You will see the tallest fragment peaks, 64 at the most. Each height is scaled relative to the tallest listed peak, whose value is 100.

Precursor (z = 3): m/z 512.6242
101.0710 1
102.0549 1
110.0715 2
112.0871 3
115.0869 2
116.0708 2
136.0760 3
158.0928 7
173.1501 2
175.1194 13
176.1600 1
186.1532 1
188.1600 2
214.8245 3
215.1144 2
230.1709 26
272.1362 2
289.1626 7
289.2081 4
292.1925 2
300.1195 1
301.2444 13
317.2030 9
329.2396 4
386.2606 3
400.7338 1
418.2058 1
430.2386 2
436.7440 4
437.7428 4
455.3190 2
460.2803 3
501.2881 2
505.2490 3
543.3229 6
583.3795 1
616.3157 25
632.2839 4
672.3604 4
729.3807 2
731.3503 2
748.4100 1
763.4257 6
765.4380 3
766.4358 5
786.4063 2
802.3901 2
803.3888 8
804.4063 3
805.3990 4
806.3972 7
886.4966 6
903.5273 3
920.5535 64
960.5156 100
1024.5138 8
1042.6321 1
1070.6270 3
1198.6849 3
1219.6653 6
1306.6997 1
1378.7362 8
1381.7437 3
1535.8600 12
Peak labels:
175.1194  y1
920.5535  y5
1219.6653  y8
317.2030  b1
501.2881  b3
616.3157  b4
1070.6270  b6
1198.6849  b7
158.0928  y1-NH3
903.5273  y5-NH3
289.2081  a1
386.2606  a2
1042.6321  a6
1535.8600  precursor
300.1195  PSD internal
583.3795  PK[TMT6plex]Q internal
101.0710  Imm-Q
112.0871  Imm-R-NH3
136.0760  Imm-Y
230.1709  intact tag
Call: [TMT6plex]-SPSDPK[TMT6plex]QYR
Probability correct: 0.99
Elemental formula: C62[13C]8H112N16[15N]2O20
Intensity explained: 43%
Bond coverage: 6 of 8
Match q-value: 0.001
Source protein: Nardilysin (NRDC, O43847)
Location: 106-114
Neutral mass: 1534.851 Da
Stretches of unproven order: P2-S3, P5-K6

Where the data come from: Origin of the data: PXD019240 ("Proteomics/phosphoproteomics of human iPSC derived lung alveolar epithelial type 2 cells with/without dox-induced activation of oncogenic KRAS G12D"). The sample was sourced from Homo sapiens. Recorded for this sample: strain: iPSC line with NKX2-1 GFP and SFTPC tdTomato reporters; material: iPSC-derived alveolar epithelial type 2 cells; genotype: doxycycline-inducible KRAS G12D in AAVS1; extract: whole proteome; tmt mix: doxycycline vs vehicle. Protein cleavage by trypsin. MS/MS acquired on Q Exactive HF-X. Fragment peaks have been charge-reduced to 1+ wherever their charge could be determined.